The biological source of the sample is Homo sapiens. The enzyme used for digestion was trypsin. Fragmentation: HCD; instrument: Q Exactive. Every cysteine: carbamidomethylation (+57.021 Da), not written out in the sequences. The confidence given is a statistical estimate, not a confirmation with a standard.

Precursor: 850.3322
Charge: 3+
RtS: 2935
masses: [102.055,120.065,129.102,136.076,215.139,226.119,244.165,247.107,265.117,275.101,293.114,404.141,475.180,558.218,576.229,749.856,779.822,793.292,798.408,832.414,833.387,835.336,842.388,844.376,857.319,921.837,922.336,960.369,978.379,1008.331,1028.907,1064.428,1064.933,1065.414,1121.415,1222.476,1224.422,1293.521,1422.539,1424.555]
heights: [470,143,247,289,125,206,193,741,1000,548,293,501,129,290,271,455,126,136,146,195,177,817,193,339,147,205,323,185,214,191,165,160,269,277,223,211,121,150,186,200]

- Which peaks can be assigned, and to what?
  120.065 [y1 +T]; 835.336 [y7]; 1424.555 [y12]; 857.319 [y14^2 +EC]; 921.837 [y15^2 +E]; 978.379 [y16^2 +L]; 1028.907 [y17^2 +T]; 1064.428 [y18^2 +A]; 293.114 [b2 +EY]; 275.101 [b2-18]; 404.141 [b3-18]; 475.180 [b4-18]; 576.229 [b5-18]; 102.055 [a1]; 265.117 [a2]; 215.139 [TL internal]; 136.076 [Y immonium]; 922.336 [y15^2 13C]; 1064.933 [y18^2 13C]

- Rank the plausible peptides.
  #1 EYEATLEECCAKDDPHACYST, probability 98%